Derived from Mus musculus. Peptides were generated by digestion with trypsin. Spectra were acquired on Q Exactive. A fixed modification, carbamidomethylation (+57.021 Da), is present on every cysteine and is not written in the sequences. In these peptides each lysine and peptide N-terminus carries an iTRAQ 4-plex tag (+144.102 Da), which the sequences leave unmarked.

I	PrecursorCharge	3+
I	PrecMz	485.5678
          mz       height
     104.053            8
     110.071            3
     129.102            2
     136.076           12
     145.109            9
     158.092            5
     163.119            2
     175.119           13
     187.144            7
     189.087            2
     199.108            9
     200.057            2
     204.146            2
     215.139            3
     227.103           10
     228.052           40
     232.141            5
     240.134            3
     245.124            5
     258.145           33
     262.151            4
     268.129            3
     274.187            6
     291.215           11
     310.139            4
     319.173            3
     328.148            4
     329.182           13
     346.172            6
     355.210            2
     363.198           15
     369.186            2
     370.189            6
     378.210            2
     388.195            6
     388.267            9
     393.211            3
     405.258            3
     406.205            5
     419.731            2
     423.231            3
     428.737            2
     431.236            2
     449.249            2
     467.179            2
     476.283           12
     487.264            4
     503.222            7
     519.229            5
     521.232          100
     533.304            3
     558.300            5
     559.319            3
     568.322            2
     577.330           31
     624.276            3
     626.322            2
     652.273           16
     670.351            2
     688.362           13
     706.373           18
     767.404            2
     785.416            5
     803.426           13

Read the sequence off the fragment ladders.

The precursor has m/z 485.5678 and charge 3+, which gives a neutral mass of 1453.682 Da.

y series | from C-terminus | start H2O + H+ (19.018):
y1 175.119: +156.101 = R
y2 262.151: +87.032 = S
y3 363.198: +101.047 = T
y4 476.283: +113.085 = L/I
y5 577.330: +101.047 = T
y6 706.373: +129.043 = E
y7 803.426: +97.053 = P
End of the y ladder to MH+: 651.26 = residues not identified by this step

b ions read from the N-terminal end; the starting point is a proton (1.007):
b1 232.141: +231.134 = S with the terminal +144.10
b2 319.173: +87.032 = S
b3 406.205: +87.032 = S
b4 521.232: +115.027 = D
b5 652.273: +131.041 = M

The matched sequence, SSSDMPETITSR, has a theoretical mass of 1453.684 Da. The mass differences alone cannot distinguish L from I.

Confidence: very strong, 99%
Marked peaks: 104.053 imm M, 145.109 cleaved tag, 158.092 y(1)-NH3, 175.119 y(1), 187.144 int(TI-CO), 189.087 int(TS), 199.108 int(PE-CO), 204.146 a(1), 215.139 int(TI), 227.103 int(PE), 232.141 b(1), 245.124 y(2)-NH3, 262.151 y(2), 310.139 int(PET-H2O), 319.173 b(2), 328.148 int(PET), 346.172 y(3)-NH3, 363.198 y(3), 378.210 a(3), 388.195 b(3)-H2O, 393.211 y(7)-H2O++, 406.205 b(3), 476.283 y(4), 503.222 b(4)-H2O, 521.232 b(4), 559.319 y(5)-H2O, 577.330 y(5), 624.276 a(5), 652.273 b(5), 688.362 y(6)-H2O, 706.373 y(6), 785.416 y(7)-H2O, 803.426 y(7)